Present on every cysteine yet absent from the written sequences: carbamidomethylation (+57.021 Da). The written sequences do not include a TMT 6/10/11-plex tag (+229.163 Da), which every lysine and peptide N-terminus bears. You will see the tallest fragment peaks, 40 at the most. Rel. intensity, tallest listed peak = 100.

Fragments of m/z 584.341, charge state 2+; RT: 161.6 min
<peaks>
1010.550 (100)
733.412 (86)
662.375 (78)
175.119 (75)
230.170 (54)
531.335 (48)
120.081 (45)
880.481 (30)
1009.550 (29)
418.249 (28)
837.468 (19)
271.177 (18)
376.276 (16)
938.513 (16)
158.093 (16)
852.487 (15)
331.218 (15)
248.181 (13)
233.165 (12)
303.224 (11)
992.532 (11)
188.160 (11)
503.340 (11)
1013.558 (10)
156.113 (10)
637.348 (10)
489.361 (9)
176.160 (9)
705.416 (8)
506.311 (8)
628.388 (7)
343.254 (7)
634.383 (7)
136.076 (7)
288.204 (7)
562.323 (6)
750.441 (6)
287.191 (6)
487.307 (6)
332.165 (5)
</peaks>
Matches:
1) TSLMAFLR [99%]
Elemental formula: C50[13C]4H91N12[15N]O13S
Calculated mass: 1166.6685 Da
Explained intensity: 68%
Protein: Breast carcinoma-amplified sequence 1 (BCAS1, O75363)
Labelled peaks: 175.119 = y1, 288.204 = y2, 506.311 = y4, 637.348 = y5, 750.441 = y6, 837.468 = y7, 331.218 = b1, 418.249 = b2, 531.335 = b3, 662.375 = b4, 733.412 = b5, 880.481 = b6, 158.093 = y1-NH3, 271.177 = y2-NH3, 303.224 = a1, 503.340 = a3, 634.383 = a4, 705.416 = a5, 852.487 = a6, 332.165 = int(SLM), 120.081 = F immonium, 230.170 = whole tag

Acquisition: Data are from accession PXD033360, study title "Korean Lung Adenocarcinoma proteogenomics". Source organism: Homo sapiens. The sample: material: lung tissue; clinical group: never-smoker lung adenocarcinoma without EGFR or ALK alteration; extract: tryptic peptides, high-pH reversed-phase fraction, global proteome; fraction: 4. Proteins were digested with trypsin. Tandem mass spectra were obtained on Q Exactive by means of HCD fragmentation.